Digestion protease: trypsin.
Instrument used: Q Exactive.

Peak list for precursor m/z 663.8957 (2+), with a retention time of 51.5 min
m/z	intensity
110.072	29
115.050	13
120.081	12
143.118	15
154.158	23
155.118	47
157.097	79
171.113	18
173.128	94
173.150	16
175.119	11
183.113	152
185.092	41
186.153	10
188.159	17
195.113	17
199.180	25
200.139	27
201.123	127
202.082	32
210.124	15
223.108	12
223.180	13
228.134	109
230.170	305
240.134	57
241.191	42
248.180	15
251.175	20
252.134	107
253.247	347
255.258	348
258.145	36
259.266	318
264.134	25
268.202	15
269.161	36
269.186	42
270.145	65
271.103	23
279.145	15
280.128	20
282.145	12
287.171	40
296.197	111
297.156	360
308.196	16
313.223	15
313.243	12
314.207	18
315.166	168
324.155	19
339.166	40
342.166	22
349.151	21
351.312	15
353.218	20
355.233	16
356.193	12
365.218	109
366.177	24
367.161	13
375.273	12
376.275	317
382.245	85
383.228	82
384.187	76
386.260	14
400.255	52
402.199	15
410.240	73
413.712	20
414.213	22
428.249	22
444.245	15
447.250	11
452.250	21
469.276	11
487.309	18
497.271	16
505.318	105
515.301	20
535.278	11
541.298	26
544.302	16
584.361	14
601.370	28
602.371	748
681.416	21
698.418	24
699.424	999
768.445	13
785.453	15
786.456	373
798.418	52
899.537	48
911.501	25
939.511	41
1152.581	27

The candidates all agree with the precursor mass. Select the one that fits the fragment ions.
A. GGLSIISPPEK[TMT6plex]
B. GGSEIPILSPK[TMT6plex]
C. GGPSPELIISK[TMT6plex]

Answer: A, GGLSIISPPEK[TMT6plex]. Matching b and y ions: 10 for A, 3 for B and 2 for C.

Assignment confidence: near certain
Marked peaks:
115.050,b2
143.118,int(GL-CO)
157.097,int(SP-CO)
171.113,int(GL)
173.128,int(LS-CO)
183.113,int(LS-H2O)
185.092,int(SP)
195.113,int(PP)
200.139,a3
201.123,int(LS)
210.124,b3-H2O
228.134,b3
230.170,tag ion
240.134,int(GLS-H2O)
258.145,int(GLS)
264.134,int(SPP-H2O)
282.145,int(SPP)
287.171,a4
296.197,int(LSI-H2O)
297.156,b4-H2O
314.207,int(LSI)
315.166,b4
324.155,int(PPE)
376.275,y1
400.255,a5
410.240,b5-H2O
428.249,b5
487.309,y2-H2O
505.318,y2
584.361,y3-H2O
602.371,y3
681.416,y4-H2O
699.424,y4
768.445,y5-H2O
786.456,y5
899.537,y6